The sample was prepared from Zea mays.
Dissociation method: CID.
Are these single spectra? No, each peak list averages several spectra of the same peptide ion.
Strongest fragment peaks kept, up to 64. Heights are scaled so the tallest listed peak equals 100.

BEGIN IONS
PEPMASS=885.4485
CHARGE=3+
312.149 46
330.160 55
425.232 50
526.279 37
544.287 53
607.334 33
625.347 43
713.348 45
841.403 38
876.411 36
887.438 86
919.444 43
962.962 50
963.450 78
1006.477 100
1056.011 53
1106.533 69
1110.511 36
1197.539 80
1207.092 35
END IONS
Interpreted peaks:
mz,ion
312.149,b3-H2O
330.160,b3
425.232,b4-H2O
526.279,b5-H2O
544.287,b5
625.347,b6-H2O
713.348,y7
841.403,y16^2
876.411,y8
919.444,y18^2
962.962,y19^2
963.450,y9
1006.477,y20^2
1056.011,y21^2
1106.533,y22^2
1110.511,y10
1197.539,y11
ID: LESITVSSGVAVNSISFSYVDSAGHK
Reliability: 0.90
Mods: none
Chemical formula: C116H184N30O41
Monoisotopic mass: 2653.3235 Da
Explained intensity: 86%
Residues whose order the peaks leave open: L1-S3, G9-V10, A11-I15, V20-K26